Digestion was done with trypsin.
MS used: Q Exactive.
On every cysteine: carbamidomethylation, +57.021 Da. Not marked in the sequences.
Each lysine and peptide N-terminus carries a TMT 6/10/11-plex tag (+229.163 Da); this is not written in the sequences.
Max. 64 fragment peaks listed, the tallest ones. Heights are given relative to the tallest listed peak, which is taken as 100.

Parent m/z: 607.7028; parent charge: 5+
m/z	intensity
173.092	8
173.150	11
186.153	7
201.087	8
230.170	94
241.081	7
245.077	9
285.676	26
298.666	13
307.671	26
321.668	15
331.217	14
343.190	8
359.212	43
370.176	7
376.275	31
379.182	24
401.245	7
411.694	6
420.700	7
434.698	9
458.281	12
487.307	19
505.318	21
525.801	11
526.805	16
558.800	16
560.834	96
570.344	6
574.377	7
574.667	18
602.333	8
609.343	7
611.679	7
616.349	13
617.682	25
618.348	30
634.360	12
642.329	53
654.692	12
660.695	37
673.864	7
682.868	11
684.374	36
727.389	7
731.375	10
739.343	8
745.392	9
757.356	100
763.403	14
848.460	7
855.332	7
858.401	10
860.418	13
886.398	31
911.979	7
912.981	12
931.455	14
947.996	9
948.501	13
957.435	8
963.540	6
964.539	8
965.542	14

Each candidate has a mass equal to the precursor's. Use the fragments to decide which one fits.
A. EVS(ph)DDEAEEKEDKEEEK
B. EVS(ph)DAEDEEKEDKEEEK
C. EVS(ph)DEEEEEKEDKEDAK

A (EVS(ph)DDEAEEKEDKEEEK).

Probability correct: 0.99
Fragment annotation:
757.356,b5-H3PO4+
560.834,y5++
230.170,cleaved tag
642.329,b4-H3PO4+
359.212,b1+
660.695,y10+++
684.374,y11+++
886.398,b6-H3PO4+
376.275,y1+
618.348,y6++
617.682,y9+++
505.318,y2+
487.307,y2-H2O+
574.667,y8+++
763.403,y4+
331.217,a1+
616.349,y3-H2O+
634.360,y3+
458.281,b2+
682.868,y7++
731.375,internal-EKED
745.392,y4-H2O+
245.077,internal-DE
173.092,internal-EA-CO
957.435,b7-H3PO4+
201.087,internal-EA
602.333,internal-KED
727.389,y12+++
609.343,y6-H2O++
855.332,b5+
673.864,y7-H2O++